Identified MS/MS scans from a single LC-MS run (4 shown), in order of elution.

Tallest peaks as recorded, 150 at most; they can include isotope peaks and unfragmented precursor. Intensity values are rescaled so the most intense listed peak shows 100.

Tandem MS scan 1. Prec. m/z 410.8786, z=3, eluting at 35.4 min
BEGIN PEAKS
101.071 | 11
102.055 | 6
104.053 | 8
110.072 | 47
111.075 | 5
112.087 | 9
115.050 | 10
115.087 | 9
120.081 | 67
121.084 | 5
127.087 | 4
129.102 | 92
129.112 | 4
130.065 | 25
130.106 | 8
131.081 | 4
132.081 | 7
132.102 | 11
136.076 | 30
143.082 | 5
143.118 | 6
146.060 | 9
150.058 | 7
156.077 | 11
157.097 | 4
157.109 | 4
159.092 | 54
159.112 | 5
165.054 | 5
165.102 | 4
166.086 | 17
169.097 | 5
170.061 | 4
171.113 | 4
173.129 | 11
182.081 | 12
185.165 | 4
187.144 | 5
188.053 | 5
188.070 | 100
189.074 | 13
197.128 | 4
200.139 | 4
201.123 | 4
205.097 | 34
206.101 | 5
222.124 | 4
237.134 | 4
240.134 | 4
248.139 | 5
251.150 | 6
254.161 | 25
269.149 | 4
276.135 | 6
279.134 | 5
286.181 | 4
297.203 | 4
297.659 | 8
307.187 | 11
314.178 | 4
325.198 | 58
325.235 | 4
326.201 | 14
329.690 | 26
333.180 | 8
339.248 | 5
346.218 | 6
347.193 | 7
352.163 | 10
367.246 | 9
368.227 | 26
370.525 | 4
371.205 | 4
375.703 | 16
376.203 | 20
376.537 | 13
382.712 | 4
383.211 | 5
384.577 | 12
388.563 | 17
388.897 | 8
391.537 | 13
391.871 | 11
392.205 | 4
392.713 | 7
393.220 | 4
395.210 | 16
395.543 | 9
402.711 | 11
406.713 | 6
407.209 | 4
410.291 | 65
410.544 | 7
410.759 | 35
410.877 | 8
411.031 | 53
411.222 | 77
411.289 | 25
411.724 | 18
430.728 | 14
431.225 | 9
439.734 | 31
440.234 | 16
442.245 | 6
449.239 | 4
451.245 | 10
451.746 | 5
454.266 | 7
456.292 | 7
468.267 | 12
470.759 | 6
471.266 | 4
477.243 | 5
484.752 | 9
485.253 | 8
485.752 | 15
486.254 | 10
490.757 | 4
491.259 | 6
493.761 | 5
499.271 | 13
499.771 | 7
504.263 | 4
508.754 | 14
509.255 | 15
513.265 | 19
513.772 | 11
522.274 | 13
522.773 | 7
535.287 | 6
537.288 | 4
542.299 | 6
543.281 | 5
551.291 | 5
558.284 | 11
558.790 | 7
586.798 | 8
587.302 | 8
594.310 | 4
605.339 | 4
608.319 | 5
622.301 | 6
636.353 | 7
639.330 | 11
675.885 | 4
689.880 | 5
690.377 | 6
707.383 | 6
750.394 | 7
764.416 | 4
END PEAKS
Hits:
1. GGVDRHKQFW at M+1, near certain, 99%
Share of listed intensity explained: 29%; Protein match: ADP/ATP translocase 1 (SLC25A4, P12235); Residues: 101-110; Precursor neutral mass: 1229.614 Da (M+1 peak)
Annotation:
101.071,Imm-Q
110.072,Imm-H
111.075,Imm-H isotope
112.087,Imm-R-NH3
115.050,b2
120.081,Imm-F
121.084,Imm-F isotope
129.112,Imm-R
159.092,Imm-W
205.097,y1
206.101,y1 isotope
352.163,y2
371.205,internal-VDR
375.703,b7++
376.203,b7++ isotope
391.537,y9+++
391.871,y9+++ isotope
392.205,y9+++ 2nd isotope
410.544,precursor+++
410.877,precursor+++ isotope
430.728,b8-H2O++
439.734,b8++
440.234,b8++ isotope
451.245,y6++
451.746,y6++ isotope
504.263,b9-H2O++
508.754,y7++
509.255,y7++ isotope
513.265,b9++
513.772,b9++ isotope
537.288,internal-DRHK
558.284,y8++
558.790,y8++ isotope
586.798,y9++
587.302,y9++ isotope
594.310,a6
608.319,y4
622.301,b6
750.394,b7

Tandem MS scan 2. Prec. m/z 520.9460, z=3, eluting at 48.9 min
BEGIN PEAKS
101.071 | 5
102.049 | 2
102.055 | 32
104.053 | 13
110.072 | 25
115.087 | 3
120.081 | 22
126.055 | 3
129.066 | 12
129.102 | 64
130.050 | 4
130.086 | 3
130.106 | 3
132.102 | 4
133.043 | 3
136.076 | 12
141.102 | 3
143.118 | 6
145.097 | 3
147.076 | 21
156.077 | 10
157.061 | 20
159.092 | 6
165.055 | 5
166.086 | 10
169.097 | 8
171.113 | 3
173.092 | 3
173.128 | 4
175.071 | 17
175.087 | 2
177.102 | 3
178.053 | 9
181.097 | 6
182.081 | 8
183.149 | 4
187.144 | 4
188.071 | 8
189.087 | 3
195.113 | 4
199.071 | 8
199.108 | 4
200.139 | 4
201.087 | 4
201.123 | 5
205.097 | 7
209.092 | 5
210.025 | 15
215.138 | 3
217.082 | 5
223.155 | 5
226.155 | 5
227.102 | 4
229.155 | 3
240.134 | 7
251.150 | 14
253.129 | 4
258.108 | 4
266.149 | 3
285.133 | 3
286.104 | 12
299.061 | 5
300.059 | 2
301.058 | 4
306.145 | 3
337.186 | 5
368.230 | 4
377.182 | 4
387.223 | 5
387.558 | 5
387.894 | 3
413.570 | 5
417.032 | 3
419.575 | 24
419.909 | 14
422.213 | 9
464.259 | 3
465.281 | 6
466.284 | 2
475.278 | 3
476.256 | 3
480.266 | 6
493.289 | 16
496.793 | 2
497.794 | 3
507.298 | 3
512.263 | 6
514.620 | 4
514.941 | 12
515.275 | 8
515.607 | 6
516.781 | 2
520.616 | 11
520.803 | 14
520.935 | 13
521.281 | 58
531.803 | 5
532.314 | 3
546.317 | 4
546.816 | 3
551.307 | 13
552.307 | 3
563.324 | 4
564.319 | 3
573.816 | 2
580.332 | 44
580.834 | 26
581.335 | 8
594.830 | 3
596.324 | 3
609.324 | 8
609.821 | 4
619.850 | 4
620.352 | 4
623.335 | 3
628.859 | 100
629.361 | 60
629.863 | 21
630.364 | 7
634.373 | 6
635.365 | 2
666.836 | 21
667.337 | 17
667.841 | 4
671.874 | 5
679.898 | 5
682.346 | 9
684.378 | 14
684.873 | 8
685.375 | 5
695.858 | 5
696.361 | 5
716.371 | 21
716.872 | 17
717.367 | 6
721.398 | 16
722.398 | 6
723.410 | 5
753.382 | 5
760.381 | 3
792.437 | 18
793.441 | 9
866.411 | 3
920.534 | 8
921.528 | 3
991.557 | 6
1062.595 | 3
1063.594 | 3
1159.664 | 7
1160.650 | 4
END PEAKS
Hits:
1. SSEPPAAKASAVRAAF at M+1, near certain, 99%
Share of listed intensity explained: 45%; Protein match: Alanine--tRNA ligase, mitochondrial (AARS2, Q5JTZ9); Residues: 31-46; Precursor neutral mass: 1559.816 Da (M+1 peak)
Annotation:
102.055,Imm-E
120.081,Imm-F
147.076,a2
157.061,b2-H2O
166.086,y1
175.071,b2
240.134,internal-PAA
266.149,internal-PPA
286.104,b3-H2O
337.186,internal-PPAA
368.230,internal-PAAK
419.575,y13+++
419.909,y13+++ isotope
464.259,y4
465.281,internal-PPAAK
466.284,internal-PPAAK isotope
514.941,precursor-NH3+++
515.275,precursor-NH3+++ isotope
515.607,precursor-NH3+++ 2nd isotope
531.803,y11++
563.324,y5
580.332,y12++
580.834,y12++ isotope
581.335,y12++ 2nd isotope
619.850,y13-H2O++
620.352,y13-NH3++
628.859,y13++
629.361,y13++ isotope
629.863,y13++ 2nd isotope
630.364,y13++ 3rd isotope
634.373,y6
684.378,y14-H2O++
721.398,y7
722.398,y7 isotope
792.437,y8
793.441,y8 isotope
920.534,y9
991.557,y10
1062.595,y11
1063.594,y11 isotope
1159.664,y12

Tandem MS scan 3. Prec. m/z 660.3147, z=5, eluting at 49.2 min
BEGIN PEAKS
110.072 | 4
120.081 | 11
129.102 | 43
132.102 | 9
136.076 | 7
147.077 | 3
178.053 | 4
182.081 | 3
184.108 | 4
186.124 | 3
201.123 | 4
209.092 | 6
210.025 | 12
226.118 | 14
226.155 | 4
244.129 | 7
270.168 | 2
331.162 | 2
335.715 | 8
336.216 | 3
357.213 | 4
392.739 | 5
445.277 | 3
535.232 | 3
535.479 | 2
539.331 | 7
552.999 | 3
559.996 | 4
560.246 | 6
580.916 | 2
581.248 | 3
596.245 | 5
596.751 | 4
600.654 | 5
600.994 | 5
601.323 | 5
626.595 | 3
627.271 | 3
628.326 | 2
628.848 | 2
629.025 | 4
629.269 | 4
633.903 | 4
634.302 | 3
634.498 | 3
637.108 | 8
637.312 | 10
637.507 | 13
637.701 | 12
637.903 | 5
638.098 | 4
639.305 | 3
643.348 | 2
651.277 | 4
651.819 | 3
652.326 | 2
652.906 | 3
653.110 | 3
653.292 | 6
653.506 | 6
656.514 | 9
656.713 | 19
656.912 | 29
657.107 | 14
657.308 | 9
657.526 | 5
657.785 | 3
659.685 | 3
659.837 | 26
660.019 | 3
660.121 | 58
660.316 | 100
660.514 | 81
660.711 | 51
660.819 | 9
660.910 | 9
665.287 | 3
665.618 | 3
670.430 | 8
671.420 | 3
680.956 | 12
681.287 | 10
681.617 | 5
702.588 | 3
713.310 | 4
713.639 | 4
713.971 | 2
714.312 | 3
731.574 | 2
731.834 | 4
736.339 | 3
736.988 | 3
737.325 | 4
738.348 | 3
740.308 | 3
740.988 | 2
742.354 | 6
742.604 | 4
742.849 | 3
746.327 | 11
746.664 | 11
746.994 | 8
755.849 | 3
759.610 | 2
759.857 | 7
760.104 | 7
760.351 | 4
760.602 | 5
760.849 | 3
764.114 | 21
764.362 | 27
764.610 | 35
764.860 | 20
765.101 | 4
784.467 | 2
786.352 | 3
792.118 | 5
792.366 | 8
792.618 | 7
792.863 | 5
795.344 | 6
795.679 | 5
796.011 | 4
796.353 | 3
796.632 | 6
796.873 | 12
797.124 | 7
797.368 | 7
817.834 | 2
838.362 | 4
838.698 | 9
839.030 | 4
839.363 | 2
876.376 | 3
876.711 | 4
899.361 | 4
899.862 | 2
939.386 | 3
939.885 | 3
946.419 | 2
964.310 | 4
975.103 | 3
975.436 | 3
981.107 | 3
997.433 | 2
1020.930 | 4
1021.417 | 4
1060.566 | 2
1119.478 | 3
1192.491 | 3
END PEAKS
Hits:
1. DKSC[Carbamidomethyl]SDRAMESTESRHYPVFENPKQGKL at M+1, very likely, 90%
Share of listed intensity explained: 30%; Protein match: Double-stranded RNA-specific adenosine deaminase (ADAR, P55265); Residues: 973-1000; Precursor neutral mass: 3296.537 Da (M+1 peak)
Annotation:
110.072,Imm-H
120.081,Imm-F
132.102,y1
136.076,Imm-Y
226.118,b2-H2O
244.129,b2
331.162,b3
335.715,y6++
336.216,y6++ isotope
392.739,y7++
445.277,y4
539.331,internal-PKQGK
580.916,b15+++
581.248,b15+++ isotope
600.654,y15+++
600.994,y15+++ isotope
601.323,y15+++ 2nd isotope
626.595,b16+++
628.848,y11++
637.108,y27^5
637.312,y27^5 isotope
637.507,y27^5 2nd isotope
656.514,precursor-H2O^5
656.713,precursor-NH3^5
656.912,precursor-NH3^5 isotope
657.107,precursor-NH3^5 2nd isotope
657.308,precursor-NH3^5 3rd isotope
670.430,y6
680.956,b17+++
681.287,b17+++ isotope
681.617,b17+++ 2nd isotope
713.310,b18+++
713.639,b18+++ isotope
713.971,b18+++ 2nd isotope
714.312,b18+++ 3rd isotope
740.308,b13-H2O++
746.327,b19+++
746.664,b19+++ isotope
746.994,b19+++ 2nd isotope
784.467,y7
795.344,b20+++
795.679,b20+++ isotope
796.011,b20+++ 2nd isotope
838.362,b21+++
838.698,b21+++ isotope
839.030,b21+++ 2nd isotope
839.363,b21+++ 3rd isotope
876.376,b22+++
876.711,b22+++ isotope
939.386,b16++
939.885,b16++ isotope
1020.930,b17++
1060.566,y9

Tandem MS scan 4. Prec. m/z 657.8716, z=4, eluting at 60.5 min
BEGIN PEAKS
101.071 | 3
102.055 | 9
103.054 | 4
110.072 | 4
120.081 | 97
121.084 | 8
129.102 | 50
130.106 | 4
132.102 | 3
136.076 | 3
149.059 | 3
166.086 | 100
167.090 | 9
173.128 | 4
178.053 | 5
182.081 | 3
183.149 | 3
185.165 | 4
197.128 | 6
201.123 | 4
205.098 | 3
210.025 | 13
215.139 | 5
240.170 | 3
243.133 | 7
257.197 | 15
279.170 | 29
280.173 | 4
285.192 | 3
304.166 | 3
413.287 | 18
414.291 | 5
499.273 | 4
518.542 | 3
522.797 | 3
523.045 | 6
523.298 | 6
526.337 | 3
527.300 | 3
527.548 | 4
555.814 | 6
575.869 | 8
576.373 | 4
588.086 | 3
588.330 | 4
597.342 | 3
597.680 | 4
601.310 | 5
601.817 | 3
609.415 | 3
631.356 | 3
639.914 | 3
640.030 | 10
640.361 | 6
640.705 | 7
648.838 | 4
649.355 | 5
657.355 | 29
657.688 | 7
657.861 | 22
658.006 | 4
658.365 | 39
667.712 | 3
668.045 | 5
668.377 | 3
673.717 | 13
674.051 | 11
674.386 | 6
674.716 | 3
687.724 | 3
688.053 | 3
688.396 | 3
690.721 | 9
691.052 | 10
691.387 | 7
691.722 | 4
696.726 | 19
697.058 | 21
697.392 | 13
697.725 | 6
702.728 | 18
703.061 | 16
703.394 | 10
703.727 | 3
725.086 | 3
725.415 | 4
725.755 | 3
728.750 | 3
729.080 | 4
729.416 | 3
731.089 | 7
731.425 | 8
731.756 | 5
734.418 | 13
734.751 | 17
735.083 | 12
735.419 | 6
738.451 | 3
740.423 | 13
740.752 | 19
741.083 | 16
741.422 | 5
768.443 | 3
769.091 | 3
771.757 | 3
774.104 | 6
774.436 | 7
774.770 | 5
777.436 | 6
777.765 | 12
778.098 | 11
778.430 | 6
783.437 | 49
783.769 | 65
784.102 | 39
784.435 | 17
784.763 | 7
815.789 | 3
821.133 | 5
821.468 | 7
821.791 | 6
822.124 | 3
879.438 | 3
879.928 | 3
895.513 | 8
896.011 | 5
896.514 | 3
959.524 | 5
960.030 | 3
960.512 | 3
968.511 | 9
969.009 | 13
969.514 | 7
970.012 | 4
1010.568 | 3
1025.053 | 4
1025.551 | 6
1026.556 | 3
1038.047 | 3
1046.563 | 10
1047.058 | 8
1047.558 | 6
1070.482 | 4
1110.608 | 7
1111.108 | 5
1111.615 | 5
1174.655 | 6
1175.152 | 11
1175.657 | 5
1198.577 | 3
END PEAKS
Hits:
1. KKGVPVKVTNVKDGTTHQTSLELF at M+2, near certain, 99%
Share of listed intensity explained: 55%; Protein match: Argininosuccinate synthase (ASS1, P00966); Residues: 228-251; Precursor neutral mass: 2627.457 Da (M+2 peak)
Annotation:
101.071,Imm-Q
102.055,Imm-E
110.072,Imm-H
120.081,Imm-F
121.084,Imm-F isotope
129.102,b2++
166.086,y1
167.090,y1 isotope
173.128,internal-VT-CO
197.128,internal-VP
201.123,internal-VT
215.139,internal-LE-CO
240.170,b2-NH3
243.133,internal-LE
257.197,b2
279.170,y2
280.173,y2 isotope
285.192,internal-KGV
413.287,b4
414.291,b4 isotope
526.337,b10++
575.869,b11++
576.373,b11++ isotope
639.914,b12++
640.030,b18+++
640.361,b18+++ isotope
673.717,b19+++
674.051,b19+++ isotope
674.386,b19+++ 2nd isotope
674.716,b19+++ 3rd isotope
702.728,b20+++
703.061,b20+++ isotope
703.394,b20+++ 2nd isotope
703.727,b20+++ 3rd isotope
740.423,b21+++
740.752,b21+++ isotope
741.083,b21+++ 2nd isotope
741.422,b21+++ 3rd isotope
771.757,y21+++
783.437,b22+++
783.769,b22+++ isotope
784.102,b22+++ 2nd isotope
784.435,b22+++ 3rd isotope
821.133,b23+++
821.468,b23+++ isotope
895.513,b17++
896.011,b17++ isotope
896.514,b17++ 2nd isotope
1174.655,b22++
1175.152,b22++ isotope
1175.657,b22++ 2nd isotope

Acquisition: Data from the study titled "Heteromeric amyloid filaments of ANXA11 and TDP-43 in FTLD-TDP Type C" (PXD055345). Sample origin: Homo sapiens. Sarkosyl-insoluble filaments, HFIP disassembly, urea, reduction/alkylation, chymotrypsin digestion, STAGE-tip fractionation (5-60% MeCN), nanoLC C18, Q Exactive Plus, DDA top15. Sample details: material: prefrontal cortex, sarkosyl-insoluble filament extract; clinical group: FTLD-TDP type C; extract: sarkosyl-insoluble, chymotrypsin digest; fraction: 3. Digestion of the proteins employed chymotrypsin. Fragment spectra were generated by HCD and measured on Q Exactive Plus.